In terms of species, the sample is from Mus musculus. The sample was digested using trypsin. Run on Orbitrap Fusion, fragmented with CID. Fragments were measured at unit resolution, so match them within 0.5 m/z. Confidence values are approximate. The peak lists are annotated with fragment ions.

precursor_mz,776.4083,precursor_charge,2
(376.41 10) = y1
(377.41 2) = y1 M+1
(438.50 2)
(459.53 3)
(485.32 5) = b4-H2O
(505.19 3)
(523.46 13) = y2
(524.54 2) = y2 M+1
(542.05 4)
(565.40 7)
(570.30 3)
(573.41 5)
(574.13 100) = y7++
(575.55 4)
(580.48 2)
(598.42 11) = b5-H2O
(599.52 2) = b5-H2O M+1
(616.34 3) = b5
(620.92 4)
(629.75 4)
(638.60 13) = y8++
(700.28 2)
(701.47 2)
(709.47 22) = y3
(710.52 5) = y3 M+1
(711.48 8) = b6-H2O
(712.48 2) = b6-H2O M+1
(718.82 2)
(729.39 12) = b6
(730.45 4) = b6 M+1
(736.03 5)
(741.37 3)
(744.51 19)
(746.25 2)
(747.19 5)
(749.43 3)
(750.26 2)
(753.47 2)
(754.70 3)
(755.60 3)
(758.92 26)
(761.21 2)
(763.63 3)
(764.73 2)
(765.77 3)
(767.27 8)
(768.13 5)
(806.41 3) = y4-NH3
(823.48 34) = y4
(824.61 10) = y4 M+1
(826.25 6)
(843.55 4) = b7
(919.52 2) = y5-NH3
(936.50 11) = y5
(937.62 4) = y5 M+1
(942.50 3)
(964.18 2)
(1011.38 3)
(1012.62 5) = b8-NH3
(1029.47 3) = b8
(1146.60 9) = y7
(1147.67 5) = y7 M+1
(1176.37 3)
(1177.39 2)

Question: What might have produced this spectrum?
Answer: {"EFEPLLNWM(ox)K(tmt)": "very strong, 99%"}